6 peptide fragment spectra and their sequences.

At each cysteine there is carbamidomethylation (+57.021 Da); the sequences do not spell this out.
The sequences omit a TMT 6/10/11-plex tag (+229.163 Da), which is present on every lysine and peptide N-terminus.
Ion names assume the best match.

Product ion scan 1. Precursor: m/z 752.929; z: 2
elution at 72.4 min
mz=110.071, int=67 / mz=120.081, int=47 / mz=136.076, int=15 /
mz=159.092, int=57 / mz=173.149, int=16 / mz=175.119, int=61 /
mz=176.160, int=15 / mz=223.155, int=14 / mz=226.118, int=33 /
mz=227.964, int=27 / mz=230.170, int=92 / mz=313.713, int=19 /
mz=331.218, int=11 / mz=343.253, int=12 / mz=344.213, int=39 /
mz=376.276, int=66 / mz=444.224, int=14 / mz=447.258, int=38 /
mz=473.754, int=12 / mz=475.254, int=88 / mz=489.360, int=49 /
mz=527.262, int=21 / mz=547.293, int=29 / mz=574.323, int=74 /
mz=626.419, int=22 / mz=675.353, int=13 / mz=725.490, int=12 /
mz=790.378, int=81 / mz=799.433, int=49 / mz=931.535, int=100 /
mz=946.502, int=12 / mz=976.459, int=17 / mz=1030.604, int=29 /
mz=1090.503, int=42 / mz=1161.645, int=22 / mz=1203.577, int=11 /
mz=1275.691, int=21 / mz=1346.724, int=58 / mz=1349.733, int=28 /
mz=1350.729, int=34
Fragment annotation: 120.081 is imm(F), 175.119 is y1, 230.170 is whole tag, 344.213 is b1, 444.224 is internal PQFA, 447.258 is a2, 475.254 is b2, 574.323 is b3, 799.433 is b5, 931.535 is y8, 946.502 is b6, 1030.604 is y9, 1161.645 is y10
Interpretation: NMVPQFATVIR
Probability: 99%

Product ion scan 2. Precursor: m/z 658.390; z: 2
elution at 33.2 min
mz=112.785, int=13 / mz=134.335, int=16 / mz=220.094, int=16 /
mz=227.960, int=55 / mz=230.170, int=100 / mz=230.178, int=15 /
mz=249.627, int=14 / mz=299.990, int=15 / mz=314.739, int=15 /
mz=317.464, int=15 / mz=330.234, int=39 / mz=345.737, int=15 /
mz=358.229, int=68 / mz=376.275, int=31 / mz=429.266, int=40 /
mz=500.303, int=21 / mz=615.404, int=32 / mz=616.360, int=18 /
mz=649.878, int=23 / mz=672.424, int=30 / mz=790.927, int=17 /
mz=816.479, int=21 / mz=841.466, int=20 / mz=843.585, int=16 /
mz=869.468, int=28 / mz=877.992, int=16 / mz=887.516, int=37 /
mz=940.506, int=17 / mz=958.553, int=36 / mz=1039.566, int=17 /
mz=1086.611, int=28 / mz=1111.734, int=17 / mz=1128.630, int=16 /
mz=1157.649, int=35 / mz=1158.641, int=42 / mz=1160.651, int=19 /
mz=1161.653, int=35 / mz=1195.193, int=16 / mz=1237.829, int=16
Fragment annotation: 230.170 is whole tag, 330.234 is a1, 358.229 is b1, 376.275 is y1, 429.266 is b2, 500.303 is b3, 615.404 is y4, 649.878 is p-NH3^2, 672.424 is y5, 816.479 is y7, 869.468 is b8, 887.516 is y8, 940.506 is b9, 958.553 is y9
Interpretation: QAAGSGPAAK
Probability: 99%

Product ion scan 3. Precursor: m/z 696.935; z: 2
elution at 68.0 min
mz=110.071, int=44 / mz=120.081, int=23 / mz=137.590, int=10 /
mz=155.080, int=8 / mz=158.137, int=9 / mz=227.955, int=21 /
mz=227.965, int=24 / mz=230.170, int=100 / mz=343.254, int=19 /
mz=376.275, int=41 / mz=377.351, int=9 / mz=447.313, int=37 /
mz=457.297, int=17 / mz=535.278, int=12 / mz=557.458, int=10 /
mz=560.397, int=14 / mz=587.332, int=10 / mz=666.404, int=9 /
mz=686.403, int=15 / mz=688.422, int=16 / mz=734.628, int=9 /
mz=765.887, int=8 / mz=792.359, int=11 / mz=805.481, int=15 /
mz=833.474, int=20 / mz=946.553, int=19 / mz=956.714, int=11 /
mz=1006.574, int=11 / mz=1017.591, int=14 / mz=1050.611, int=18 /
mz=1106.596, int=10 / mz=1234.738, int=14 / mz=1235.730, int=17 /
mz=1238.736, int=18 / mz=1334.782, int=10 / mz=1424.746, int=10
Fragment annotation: 120.081 is imm(F), 230.170 is whole tag, 343.254 is b1, 376.275 is y1, 447.313 is y2, 457.297 is b2, 560.397 is y3, 686.403 is b4, 688.422 is p-NH3^2, 805.481 is a5, 833.474 is b5, 946.553 is b6, 1017.591 is b7, 1050.611 is y7
Interpretation: LNTQFLAK
Probability: 99%

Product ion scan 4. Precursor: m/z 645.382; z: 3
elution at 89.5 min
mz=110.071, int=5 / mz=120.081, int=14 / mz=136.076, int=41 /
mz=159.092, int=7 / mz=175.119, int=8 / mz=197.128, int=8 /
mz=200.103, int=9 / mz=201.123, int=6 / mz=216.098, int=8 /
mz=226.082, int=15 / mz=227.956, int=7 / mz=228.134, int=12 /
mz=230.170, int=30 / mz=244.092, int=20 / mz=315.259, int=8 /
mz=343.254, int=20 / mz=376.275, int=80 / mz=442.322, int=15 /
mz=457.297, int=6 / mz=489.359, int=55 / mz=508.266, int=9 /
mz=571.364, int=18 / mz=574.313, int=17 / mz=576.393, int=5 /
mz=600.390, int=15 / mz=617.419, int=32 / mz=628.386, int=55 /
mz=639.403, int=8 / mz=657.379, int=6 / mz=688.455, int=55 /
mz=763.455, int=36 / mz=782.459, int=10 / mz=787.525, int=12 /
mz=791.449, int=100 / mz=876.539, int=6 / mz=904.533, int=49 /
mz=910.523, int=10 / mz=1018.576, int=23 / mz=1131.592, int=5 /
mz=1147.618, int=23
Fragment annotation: 136.076 is imm(Y), 200.103 is internal AQ, 216.098 is internal NE-CO, 226.082 is internal NE-H2O, 228.134 is internal LN, 230.170 is whole tag, 244.092 is internal NE, 315.259 is a1, 343.254 is b1, 376.275 is y1, 442.322 is b2, 489.359 is y2, 571.364 is b3, 600.390 is y3-NH3, 617.419 is y3, 628.386 is b4, 688.455 is y4, 763.455 is a5, 787.525 is y5, 791.449 is b5, 876.539 is a6, 904.533 is b6, 1018.576 is b7, 1147.618 is b8
Interpretation: LVEGYLNEVAQIK
Probability: 99%

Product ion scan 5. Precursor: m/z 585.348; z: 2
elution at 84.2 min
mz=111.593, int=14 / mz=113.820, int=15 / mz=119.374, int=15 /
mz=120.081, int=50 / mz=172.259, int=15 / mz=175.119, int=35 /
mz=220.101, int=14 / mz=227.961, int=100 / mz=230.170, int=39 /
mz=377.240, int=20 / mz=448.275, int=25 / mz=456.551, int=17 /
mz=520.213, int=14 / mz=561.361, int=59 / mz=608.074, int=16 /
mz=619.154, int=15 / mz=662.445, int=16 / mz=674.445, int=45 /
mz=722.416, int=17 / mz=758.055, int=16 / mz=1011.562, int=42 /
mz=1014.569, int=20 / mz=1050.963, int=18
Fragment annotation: 120.081 is imm(F), 175.119 is y1, 230.170 is whole tag, 377.240 is b1, 448.275 is b2, 561.361 is b3, 674.445 is b4, 722.416 is y6
Interpretation: FALLFSSR
Probability: 98%

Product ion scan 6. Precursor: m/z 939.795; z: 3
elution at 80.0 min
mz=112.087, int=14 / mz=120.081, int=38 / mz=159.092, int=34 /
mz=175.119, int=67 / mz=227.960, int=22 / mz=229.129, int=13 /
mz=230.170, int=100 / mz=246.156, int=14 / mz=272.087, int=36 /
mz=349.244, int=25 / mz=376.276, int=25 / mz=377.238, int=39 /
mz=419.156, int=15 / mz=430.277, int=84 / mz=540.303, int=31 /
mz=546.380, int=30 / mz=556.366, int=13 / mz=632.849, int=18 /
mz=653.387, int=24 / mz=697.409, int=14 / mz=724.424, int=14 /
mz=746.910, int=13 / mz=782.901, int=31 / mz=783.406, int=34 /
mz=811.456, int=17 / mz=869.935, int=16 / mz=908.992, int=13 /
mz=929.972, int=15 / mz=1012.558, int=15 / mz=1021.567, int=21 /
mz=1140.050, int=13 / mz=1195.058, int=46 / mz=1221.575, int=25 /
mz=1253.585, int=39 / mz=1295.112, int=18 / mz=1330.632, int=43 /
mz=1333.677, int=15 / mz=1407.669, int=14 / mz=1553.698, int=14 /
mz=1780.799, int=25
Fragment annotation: 112.087 is imm(R-NH3), 120.081 is imm(F), 159.092 is imm(W), 175.119 is y1, 229.129 is y2-NH3, 230.170 is whole tag, 246.156 is y2, 349.244 is a1, 377.238 is b1, 430.277 is y4, 540.303 is b2, 632.849 is b9^2, 653.387 is b3, 724.424 is b4, 782.901 is b12^2, 783.406 is b12^2 isotope, 811.456 is b5, 869.935 is b14^2, 1021.567 is b7-NH3, 1253.585 is y11, 1553.698 is y14
Interpretation: FYLASARPEGQDSSFSWNDLAAR
Probability: 99%

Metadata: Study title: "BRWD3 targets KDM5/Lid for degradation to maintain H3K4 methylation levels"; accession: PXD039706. Sample from Drosophila melanogaster. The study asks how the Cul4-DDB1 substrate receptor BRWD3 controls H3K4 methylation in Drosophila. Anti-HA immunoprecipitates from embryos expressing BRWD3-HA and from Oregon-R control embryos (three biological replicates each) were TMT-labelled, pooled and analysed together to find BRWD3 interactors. Recorded for this sample: material: embryos; time: 18-24 h after egg laying; extract: anti-HA immunoprecipitation; mixed conditions: BRWD3-HA IP and Oregon-R control IP, 3 replicates each. The enzyme used for digestion was trypsin. These are HCD spectra acquired on Orbitrap Fusion.